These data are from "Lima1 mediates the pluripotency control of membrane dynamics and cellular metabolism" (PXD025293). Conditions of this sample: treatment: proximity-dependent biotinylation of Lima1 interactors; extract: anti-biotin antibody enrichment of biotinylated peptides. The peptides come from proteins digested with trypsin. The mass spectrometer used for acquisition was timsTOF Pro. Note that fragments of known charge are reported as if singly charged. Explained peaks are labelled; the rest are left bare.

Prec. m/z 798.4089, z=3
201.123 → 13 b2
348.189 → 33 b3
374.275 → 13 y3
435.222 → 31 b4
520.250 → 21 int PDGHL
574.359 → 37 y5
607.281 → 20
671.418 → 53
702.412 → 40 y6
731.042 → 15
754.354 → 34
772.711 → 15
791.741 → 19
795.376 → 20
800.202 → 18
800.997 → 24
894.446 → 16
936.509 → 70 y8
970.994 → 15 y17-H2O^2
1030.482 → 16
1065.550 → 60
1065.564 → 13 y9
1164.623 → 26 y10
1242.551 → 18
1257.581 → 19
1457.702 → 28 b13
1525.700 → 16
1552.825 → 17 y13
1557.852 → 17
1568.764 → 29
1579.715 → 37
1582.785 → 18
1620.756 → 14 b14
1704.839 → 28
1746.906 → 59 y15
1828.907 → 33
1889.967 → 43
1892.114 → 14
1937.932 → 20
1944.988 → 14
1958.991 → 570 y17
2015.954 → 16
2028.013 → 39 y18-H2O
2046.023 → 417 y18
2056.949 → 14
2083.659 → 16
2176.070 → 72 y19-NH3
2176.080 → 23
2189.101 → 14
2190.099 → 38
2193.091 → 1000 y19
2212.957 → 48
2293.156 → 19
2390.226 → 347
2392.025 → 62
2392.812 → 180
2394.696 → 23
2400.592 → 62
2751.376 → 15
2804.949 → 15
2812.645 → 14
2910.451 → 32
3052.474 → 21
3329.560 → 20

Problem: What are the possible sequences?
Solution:
* TVFSPDGHLFQVEYAQEAVKK, 99%

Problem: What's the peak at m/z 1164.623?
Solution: m/z 1164.623 = y10; the last 10 residues (VEYAQEAVKK), charge 1+.

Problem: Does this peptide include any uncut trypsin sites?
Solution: 1 missed, following K20.